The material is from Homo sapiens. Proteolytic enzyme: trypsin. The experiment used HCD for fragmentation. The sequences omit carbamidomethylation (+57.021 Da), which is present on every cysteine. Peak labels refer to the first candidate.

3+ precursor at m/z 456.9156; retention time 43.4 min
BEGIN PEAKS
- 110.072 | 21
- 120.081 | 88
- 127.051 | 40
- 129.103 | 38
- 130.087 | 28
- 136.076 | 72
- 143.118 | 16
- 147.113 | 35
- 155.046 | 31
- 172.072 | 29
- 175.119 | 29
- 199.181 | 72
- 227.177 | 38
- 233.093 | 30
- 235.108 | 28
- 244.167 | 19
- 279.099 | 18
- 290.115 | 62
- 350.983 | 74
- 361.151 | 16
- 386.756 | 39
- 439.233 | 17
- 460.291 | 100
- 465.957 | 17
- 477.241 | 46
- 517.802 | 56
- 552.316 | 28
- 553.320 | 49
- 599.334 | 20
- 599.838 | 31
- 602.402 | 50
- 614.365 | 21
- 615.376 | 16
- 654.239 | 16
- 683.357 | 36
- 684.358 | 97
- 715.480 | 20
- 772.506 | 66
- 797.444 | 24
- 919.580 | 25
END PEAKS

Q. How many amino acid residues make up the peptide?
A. Residues: 12.

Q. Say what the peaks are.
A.
* 120.08 = imm(F)
* 129.10 = y1-18
* 130.09 = y1-17
* 136.08 = imm(Y)
* 147.11 = y1
* 155.05 = b2-17
* 172.07 = b2
* 279.10 = internal YD
* 386.76 = y7^2
* 460.29 = y8^2
* 517.80 = y9^2
* 599.33 = y10^2
* 602.40 = y5
* 715.48 = y6
* 772.51 = y7
* 919.58 = y8

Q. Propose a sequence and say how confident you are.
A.
#1 GNYDFGISRVIK: 99%

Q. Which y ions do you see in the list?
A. y1, y5, y6, y7, y8, y9 and y10.

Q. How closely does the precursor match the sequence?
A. The deviation from the calculated m/z of 456.9139 is +3.8 ppm.

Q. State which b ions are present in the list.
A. b2.

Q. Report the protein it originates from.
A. Intraflagellar transport protein 70B (IFT70B, Q8N4P2), residues 558 to 569.